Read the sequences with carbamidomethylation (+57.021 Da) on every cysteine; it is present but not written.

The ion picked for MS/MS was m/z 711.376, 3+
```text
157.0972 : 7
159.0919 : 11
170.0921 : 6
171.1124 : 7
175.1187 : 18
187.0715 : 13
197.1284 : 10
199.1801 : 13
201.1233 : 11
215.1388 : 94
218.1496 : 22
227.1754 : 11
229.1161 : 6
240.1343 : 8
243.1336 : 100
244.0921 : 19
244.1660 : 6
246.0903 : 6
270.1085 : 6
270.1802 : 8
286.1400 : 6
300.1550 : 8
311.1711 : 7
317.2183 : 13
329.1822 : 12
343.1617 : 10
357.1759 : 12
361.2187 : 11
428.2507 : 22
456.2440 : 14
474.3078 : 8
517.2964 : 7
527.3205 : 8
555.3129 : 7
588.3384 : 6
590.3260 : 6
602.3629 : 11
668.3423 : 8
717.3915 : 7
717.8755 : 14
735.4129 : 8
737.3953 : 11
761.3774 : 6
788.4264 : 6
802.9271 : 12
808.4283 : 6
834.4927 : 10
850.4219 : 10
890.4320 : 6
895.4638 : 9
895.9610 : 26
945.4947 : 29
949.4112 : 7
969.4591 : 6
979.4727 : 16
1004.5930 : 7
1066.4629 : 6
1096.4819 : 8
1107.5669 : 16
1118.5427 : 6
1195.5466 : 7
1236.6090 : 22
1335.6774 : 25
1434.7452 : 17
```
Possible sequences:
1. LEVGEGIVVEKEDFAAEVAK | 99%
Modified residues: none
Calculated mass: 2131.1049 Da
Bond coverage: 13 of 19
From protein: Elongation factor Ts (tsf, Q5LRZ5)
Residues whose order the peaks leave open: L1-E2, G4-E5, G6-I7, D13-F14, A16-E17, A19-K20
Identified fragments: {"int VG": 157.0972, "int GI": 171.1124, "int GE": 187.0715, "y2-NH3": 201.1233, "a2": 215.1388, "y2": 218.1496, "int EV": 229.1161, "b2": 243.1336, "int GEG": 244.0921, "int GIV": 270.1802, "int EVG": 286.1400, "int EGI": 300.1550, "y3": 317.2183, "int VGEG": 343.1617, "int GEGI": 357.1759, "y4-H2O": 428.2507, "y5": 517.2964, "y6": 588.3384, "y12(2+)": 668.3423, "y7-H2O": 717.3915, "y13(2+)": 717.8755, "y15(2+)": 802.9271, "y8": 850.4219, "y17(2+)": 895.9610, "y18(2+)": 945.4947, "y9": 979.4727, "y10": 1107.5669, "y11": 1236.6090, "y12": 1335.6774, "y13": 1434.7452}
Likely interfering peptide: VPDSPPMSASAAQSAFASVSAR (3+), giving y1 175.1187, b2 197.1284, y6 590.3260, y7 737.3953, y8 808.4283, y9 895.4638

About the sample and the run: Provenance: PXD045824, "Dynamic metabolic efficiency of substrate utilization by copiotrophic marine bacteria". Organisms in this study: Alteromonas macleodii and Ruegeria pomeroyi DSS-3. Conditions of this sample: strain: DSS-3; material: cells; medium: acetate. The sample was digested using trypsin. MS used: Orbitrap Fusion.